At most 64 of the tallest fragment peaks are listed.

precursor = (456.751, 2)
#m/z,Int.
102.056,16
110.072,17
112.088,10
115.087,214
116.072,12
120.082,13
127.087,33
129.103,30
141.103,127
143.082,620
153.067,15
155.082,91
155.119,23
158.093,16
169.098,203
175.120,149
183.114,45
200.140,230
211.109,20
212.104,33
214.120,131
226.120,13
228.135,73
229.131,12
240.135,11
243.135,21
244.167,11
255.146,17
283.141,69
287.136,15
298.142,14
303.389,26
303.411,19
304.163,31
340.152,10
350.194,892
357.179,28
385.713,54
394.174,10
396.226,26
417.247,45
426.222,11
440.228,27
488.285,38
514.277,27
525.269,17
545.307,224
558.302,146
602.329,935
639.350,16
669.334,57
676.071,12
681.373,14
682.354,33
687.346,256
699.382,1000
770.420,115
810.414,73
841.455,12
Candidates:
1) AAAPGGAIER: 99%
Explained intensity: 81%
Cleavages seen: 9 of 9
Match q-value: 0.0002
Taxon: Drosophila melanogaster
Measured neutral mass: 911.487 Da
Cleavage: one end was not made by the enzyme
Residues the ladder does not order: none
Marked peaks:
102.056,Imm-E
112.088,Imm-R-NH3
115.087,a2
127.087,PG-CO internal
141.103,AP-CO internal
143.082,b2
155.082,PG internal
158.093,y1-NH3
169.098,AP internal
175.120,y1
212.104,PGG internal
214.120,b3
226.120,APG internal
240.135,AAP internal
243.135,IE internal
283.141,APGG internal
287.136,y2-NH3
304.163,y2
350.194,y7²⁺
385.713,y8²⁺
396.226,PGGAI internal
417.247,y3
488.285,y4
525.269,PGGAIE internal
545.307,y5
602.329,y6
681.373,y7-H2O
682.354,y7-NH3
699.382,y7
770.420,y8
841.455,y9

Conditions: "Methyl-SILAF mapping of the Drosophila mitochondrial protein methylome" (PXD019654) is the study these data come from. The origin of the sample is Drosophila melanogaster. Proteins were cut into peptides with trypsin. Peptides were fragmented with HCD.